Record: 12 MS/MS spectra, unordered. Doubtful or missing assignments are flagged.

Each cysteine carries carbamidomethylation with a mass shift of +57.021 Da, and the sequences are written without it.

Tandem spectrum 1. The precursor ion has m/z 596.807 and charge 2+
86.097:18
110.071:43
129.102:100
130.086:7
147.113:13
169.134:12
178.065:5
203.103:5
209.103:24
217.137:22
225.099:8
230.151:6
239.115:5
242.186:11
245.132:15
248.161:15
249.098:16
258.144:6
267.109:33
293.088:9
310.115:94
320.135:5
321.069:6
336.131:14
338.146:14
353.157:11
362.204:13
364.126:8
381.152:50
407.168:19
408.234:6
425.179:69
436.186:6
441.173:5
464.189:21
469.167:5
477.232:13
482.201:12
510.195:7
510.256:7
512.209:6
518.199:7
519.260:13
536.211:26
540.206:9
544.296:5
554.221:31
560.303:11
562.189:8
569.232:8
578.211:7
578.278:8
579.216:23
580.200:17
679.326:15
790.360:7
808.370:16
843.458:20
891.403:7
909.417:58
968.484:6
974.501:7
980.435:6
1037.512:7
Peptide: (ac)-IKTETTN(deam)NTK [strong]; or (ac)-IKTETTNN(deam)TK [very weak]
The fragments leave the site open.
Mods: acetylation on the N-terminus and deamidation on N7
Calculated monoisotopic mass: 1191.5983 Da
Stretches of unproven order: none
Assignments under the best match:
- y1, 147.11
- y2, 248.16
- y3, 362.20
- y4, 477.23
- y5, 578.28
- y6, 679.33
- y7, 808.37
- y8, 909.42
- y9, 1037.51
- y9^2, 519.26
- y1-18, 129.10
- y1-17, 130.09
- y2-18, 230.15
- y7-18, 790.36
- y8-18, 891.40
- y9-18^2, 510.26
- imm L/I, 86.10

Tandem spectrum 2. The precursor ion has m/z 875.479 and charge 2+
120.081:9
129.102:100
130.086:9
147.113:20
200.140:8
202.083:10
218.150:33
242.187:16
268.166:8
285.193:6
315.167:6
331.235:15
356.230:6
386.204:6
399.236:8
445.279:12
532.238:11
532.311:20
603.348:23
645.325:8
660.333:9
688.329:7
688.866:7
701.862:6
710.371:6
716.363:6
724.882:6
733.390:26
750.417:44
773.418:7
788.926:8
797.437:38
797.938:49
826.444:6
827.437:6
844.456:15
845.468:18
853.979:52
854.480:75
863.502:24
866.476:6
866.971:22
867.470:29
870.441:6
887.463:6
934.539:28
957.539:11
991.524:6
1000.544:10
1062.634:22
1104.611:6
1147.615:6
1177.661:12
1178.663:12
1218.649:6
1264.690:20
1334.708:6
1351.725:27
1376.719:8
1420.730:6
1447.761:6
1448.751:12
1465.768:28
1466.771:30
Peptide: (ac)-IKN(deam)SSDKAIFASNLAK [strong]
Mods: acetylation on the N-terminus and deamidation on N3
Calculated monoisotopic mass: 1748.9309 Da
Stretches of unproven order: none
Assignments:
- y1, 147.11
- y2, 218.15
- y3, 331.24
- y4, 445.28
- y5, 532.31
- y6, 603.35
- y7, 750.42
- y8, 863.50
- y9, 934.54
- y10, 1062.63
- y11, 1177.66
- y12, 1264.69
- y13, 1351.73
- y14, 1466.77
- y15^2, 797.94
- b6, 688.33
- b8, 887.46
- b9, 1000.54
- b10, 1147.62
- b11, 1218.65
- b13^2, 710.37
- y1-18, 129.10
- y1-17, 130.09
- y2-18, 200.14
- y7-17, 733.39
- y13-17, 1334.71
- y14-18, 1448.75
- y14-18^2, 724.88
- y15-18^2, 788.93
- p-18^2, 866.48
- p-17^2, 866.97
- internal SN, 202.08
- internal DKA, 315.17
- internal ASNL, 386.20
- imm F, 120.08
- p-17^2+i, 867.47
- y11+i, 1178.66

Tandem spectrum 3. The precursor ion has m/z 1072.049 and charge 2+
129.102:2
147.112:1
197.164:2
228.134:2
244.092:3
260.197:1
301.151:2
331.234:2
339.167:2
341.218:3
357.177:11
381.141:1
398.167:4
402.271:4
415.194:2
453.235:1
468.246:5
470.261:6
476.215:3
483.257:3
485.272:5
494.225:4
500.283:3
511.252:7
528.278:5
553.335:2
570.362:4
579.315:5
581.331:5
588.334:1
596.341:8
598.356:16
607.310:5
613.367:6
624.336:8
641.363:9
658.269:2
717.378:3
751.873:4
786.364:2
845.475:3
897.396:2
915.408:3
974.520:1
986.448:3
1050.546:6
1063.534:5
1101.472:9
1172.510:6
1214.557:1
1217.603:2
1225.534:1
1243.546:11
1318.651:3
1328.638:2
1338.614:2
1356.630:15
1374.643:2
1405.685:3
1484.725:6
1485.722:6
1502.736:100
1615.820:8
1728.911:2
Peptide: (ac)-KEN(deam)LIPSTNEEKEADAAIK [strong]
Mods: acetylation on the N-terminus and deamidation on N3
Calculated monoisotopic mass: 2142.0692 Da
Stretches of unproven order: K1-N3, N9-E10, A14-D15
Assignments:
- y1, 147.11
- y2, 260.20
- y3, 331.23
- y4, 402.27
- y6, 588.33
- y7, 717.38
- y8, 845.48
- y9, 974.52
- y11, 1217.60
- y12, 1318.65
- y13, 1405.69
- y14, 1502.74
- y14^2, 751.87
- y15, 1615.82
- y16, 1728.91
- y1-18, 129.10
- y14-18, 1484.73
- y14-17, 1485.72
- p-17^2, 1063.53
- internal NE, 244.09
- internal PSTNEE, 658.27

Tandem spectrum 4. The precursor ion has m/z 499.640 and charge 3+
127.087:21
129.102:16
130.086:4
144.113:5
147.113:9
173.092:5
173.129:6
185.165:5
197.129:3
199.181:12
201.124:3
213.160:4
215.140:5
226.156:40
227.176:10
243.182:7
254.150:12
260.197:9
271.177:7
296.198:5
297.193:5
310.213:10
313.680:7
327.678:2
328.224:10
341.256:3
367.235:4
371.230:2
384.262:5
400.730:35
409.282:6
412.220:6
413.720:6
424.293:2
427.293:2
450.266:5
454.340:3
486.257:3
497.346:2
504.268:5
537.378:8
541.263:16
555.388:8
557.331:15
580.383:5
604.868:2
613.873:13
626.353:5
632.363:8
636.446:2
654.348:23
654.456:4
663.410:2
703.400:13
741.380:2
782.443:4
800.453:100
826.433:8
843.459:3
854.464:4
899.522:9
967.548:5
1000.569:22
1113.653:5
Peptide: no peptide assigned

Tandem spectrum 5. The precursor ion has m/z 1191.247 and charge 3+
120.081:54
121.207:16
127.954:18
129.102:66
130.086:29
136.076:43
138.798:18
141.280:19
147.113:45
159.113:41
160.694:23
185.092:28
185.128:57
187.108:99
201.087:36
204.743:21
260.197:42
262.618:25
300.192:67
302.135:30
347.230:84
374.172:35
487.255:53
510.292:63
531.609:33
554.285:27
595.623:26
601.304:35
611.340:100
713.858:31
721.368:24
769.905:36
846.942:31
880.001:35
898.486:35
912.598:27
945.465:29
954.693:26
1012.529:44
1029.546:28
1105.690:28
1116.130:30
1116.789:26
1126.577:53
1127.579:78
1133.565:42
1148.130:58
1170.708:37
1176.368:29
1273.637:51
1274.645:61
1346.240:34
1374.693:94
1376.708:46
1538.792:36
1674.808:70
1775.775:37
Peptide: no reliable match

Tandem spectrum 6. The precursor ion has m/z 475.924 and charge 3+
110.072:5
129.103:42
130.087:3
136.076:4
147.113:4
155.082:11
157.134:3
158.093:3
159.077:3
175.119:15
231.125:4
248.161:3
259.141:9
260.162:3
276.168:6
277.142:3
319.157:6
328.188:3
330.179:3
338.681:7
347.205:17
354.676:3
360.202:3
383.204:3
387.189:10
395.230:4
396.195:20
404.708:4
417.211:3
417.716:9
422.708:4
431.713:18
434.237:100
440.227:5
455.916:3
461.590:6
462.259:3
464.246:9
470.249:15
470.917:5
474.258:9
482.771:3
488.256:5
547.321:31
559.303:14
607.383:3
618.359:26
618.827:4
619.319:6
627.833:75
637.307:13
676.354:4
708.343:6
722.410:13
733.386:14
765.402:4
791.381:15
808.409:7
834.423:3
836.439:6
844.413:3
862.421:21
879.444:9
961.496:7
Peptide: unassigned

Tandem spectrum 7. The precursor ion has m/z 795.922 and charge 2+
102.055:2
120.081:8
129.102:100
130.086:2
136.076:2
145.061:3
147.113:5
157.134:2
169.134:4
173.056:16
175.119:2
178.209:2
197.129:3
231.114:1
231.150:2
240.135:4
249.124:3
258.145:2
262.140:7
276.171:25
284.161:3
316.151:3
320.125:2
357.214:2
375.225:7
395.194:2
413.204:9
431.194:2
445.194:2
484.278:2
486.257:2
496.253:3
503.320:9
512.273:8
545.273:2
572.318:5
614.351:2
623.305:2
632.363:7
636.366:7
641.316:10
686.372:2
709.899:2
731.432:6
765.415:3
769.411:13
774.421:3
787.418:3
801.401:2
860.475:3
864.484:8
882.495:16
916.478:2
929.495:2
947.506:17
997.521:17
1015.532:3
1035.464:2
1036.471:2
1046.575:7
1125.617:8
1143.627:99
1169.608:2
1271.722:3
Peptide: (ac)-EFKPVSEVEKLDK isolated at M+1 [strong]
Mods: acetylation on the N-terminus
Calculated monoisotopic mass: 1588.8348 Da
Stretches of unproven order: none
Assignments:
- y1, 147.11
- y2, 262.14
- y3, 375.23
- y4, 503.32
- y5, 632.36
- y6, 731.43
- y7, 860.48
- y8, 947.51
- y9, 1046.58
- y10, 1143.63
- y10^2, 572.32
- y11, 1271.72
- y11^2, 636.37
- y12^2, 709.90
- y1-18, 129.10
- y1-17, 130.09
- y3-18, 357.21
- y5-18, 614.35
- y8-18, 929.50
- y10-18, 1125.62
- internal PV-28, 169.13
- internal PV, 197.13
- internal EK-18, 240.14
- internal EK, 258.15
- internal FK, 276.17
- internal PVS, 284.16
- internal VSE, 316.15
- internal PVSE, 413.20
- internal SEVE, 445.19
- internal EVEK, 486.26
- internal PVSEV, 512.27
- internal PVSEVE, 641.32
- imm E, 102.06
- imm F, 120.08

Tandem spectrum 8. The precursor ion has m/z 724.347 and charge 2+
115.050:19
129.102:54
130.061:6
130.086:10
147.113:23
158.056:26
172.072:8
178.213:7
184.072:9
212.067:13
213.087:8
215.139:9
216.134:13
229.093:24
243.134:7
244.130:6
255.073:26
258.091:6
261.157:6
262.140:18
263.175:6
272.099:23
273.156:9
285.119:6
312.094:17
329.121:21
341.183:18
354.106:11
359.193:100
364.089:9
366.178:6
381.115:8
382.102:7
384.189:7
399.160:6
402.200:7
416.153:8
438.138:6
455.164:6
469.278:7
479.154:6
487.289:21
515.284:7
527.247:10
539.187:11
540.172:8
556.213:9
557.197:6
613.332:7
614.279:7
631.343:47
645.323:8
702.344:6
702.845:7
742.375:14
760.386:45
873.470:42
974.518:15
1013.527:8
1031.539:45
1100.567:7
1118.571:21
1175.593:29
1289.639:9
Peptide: no confident match

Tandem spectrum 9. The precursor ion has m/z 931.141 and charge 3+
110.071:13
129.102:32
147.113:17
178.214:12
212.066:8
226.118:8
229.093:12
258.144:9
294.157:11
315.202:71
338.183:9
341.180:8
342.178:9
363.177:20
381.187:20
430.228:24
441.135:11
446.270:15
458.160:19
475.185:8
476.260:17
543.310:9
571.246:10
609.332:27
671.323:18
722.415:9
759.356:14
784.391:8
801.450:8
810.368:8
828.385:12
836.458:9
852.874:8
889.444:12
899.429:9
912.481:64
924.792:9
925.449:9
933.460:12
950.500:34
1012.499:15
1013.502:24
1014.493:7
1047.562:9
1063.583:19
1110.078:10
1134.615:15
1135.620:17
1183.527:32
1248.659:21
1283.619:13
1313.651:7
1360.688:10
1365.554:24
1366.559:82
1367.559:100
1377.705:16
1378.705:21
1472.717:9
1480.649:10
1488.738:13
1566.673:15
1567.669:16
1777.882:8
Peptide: not identified

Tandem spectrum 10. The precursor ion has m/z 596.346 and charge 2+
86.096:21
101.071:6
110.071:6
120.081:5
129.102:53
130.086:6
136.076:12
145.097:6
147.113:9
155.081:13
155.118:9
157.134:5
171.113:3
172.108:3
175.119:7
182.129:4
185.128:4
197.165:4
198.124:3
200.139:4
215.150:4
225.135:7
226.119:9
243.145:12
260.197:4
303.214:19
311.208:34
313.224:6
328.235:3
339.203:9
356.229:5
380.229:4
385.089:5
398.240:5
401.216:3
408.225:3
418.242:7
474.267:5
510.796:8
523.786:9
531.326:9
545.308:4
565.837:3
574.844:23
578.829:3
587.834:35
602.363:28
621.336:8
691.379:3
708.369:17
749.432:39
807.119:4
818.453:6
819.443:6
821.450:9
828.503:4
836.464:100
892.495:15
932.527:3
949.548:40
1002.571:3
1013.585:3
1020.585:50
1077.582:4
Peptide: unknown

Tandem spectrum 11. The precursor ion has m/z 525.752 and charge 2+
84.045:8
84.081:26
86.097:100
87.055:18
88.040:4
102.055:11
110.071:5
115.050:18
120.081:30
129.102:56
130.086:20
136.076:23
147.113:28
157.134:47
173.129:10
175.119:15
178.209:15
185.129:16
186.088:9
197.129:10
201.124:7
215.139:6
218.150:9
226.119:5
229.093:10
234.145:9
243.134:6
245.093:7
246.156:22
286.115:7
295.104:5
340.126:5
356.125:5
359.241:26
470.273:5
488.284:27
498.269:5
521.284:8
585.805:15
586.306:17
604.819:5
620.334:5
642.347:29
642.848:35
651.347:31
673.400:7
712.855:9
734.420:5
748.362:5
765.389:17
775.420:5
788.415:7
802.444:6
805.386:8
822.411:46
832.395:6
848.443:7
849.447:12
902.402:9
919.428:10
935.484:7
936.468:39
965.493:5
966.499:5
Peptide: (ac)-ANGNYEIAR isolated at M+1 [moderate]; or (ac)-AN(deam)GNYEIAR [very weak]
The extra dalton could be deamidation or an isotope peak.
Assignments under the best match:
- y1, 175.12
- y2, 246.16
- y3, 359.24
- y4, 488.28
- y5, 651.35
- y6, 765.39
- y7, 822.41
- y4-18, 470.27
- y6-17, 748.36
- y7-17, 805.39
- y8-17, 919.43
- internal NGN, 286.12
- imm E-18, 84.05
- imm L/I, 86.10
- imm N, 87.06
- imm E, 102.06
- imm Y, 136.08

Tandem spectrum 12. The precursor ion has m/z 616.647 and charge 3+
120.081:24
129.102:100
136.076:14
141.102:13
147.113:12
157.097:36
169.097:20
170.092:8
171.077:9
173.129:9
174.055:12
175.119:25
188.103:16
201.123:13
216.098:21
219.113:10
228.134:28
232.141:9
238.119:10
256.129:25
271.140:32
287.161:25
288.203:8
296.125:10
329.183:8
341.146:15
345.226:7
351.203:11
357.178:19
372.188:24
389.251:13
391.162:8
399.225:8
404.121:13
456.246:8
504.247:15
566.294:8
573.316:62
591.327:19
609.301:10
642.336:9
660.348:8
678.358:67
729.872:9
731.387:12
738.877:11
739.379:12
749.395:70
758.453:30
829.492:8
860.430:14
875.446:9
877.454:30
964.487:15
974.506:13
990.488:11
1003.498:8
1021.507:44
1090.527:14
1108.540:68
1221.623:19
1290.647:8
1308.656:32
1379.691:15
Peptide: (ac)-IN(deam)TPASLSGSQASW(ox)TLR [moderate]; or (ac)-INTPASLSGSQASW(ox)TLR isolated at M+1 [very weak]
The extra dalton could be deamidation or an isotope peak.
Assignments under the best match:
- y1, 175.12
- y2, 288.20
- y3, 389.25
- y4, 591.33
- y5, 678.36
- y6, 749.40
- y7, 877.45
- y8, 964.49
- y9, 1021.51
- y10, 1108.54
- y11, 1221.62
- y12, 1308.66
- y13, 1379.69
- y14^2, 738.88
- y4-18, 573.32
- y4-18^2, 287.16
- y5-18, 660.35
- y6-18, 731.39
- y7-17, 860.43
- y9-18, 1003.50
- y10-18, 1090.53
- y12-18, 1290.65
- y14-18^2, 729.87
- internal PA-28, 141.10
- internal PA, 169.10
- internal SL-28, 173.13
- internal SQ-28, 188.10
- internal SL, 201.12
- internal SQ, 216.10
- internal PAS-18, 238.12
- internal PAS, 256.13
- internal TPAS, 357.18
- internal SW(ox)T, 391.16
- internal PASLS, 456.25
- internal SW(ox)TL, 504.25
- y14^2+i, 739.38

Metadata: The sample material stems from Borreliella burgdorferi. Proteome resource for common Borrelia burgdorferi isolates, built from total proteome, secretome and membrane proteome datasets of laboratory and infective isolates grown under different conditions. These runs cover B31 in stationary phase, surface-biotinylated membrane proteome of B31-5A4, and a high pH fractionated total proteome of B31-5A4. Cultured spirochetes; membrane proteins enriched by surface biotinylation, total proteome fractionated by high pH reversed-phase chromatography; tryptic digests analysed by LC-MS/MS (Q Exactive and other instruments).